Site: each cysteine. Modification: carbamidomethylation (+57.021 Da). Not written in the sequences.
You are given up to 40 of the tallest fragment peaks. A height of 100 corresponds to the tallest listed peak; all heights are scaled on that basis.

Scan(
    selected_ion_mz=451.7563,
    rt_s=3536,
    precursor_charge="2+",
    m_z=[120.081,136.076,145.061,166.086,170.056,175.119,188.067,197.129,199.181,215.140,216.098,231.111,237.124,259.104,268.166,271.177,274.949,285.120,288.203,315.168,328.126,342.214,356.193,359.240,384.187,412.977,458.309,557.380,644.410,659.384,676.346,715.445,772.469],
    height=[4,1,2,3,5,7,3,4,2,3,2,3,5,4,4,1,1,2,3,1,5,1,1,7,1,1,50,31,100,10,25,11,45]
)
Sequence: (+43.01)-SGASVVAIR, probability 85%
Elemental formula: C37H67N13O13 | Monoisotopic mass: 901.4981 Da | Bond coverage: 8 of 8 | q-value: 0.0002 | Taxon: Homo sapiens | Measured neutral mass: 901.498 Da | Residues the ladder does not order: none
Fragment matches: 644.410 [y6], 458.309 [y4], 772.469 [y8], 557.380 [y5], 715.445 [y7], 359.240 [y3], 175.119 [y1], 170.056 [b2-H2O], 328.126 [b4-H2O], 259.104 [b3], 288.203 [y2], 231.111 [a3], 188.067 [b2], 216.098 [int(GAS)], 342.214 [y3-NH3], 271.177 [y2-NH3], 315.168 [int(GASV)]

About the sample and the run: The origin of the sample is Homo sapiens. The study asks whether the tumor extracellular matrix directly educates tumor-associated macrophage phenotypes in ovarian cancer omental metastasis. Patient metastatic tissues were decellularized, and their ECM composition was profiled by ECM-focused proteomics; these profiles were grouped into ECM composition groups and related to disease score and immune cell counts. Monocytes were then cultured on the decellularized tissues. Sample conditions: clinical group: ovarian cancer metastasis; extract: ECM enrichment, urea solubilization, trypsin digest. The proteins underwent trypsin digestion. Measured on Q Exactive.